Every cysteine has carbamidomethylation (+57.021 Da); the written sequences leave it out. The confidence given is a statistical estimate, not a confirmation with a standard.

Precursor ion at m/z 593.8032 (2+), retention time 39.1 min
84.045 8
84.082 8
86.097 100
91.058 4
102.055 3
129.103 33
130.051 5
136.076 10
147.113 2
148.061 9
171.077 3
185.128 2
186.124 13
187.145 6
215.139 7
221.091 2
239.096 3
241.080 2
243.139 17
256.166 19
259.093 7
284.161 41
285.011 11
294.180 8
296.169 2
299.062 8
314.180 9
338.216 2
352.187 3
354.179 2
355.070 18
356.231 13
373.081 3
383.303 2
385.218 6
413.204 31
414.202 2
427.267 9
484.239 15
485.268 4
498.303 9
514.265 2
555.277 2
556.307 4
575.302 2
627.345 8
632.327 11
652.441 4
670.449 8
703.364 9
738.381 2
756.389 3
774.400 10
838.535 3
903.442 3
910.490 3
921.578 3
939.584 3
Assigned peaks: 148.061 y1 +E | 575.302 y5 | 632.327 y6 +G | 703.364 y7 +A | 352.187 y7²⁺ | 774.400 y8 +A | 903.442 y9 +E | 171.077 b2 +(+27.99)-AA | 284.161 b3 +I | 413.204 b4 +E | 484.239 b5 +A | 555.277 b6 +A | 130.051 y1-H2O | 259.093 y2-H2O | 756.389 y8-H2O | 256.166 a3 | 185.128 internal AI | 186.124 internal GK | 314.180 internal AGGK | 356.231 internal GGKI | 84.045 immonium E-H2O | 84.082 immonium K-NH3 | 86.097 immonium L/I | 102.055 immonium E
Likeliest peptide: (+27.99)-AAIEAAGGKIEE
Estimated confidence: fairly high, 90%
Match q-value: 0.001
Order not shown by the fragments: A1-A2, G8-E11

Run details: enzyme=trypsin. Spectra were acquired by HCD fragmentation.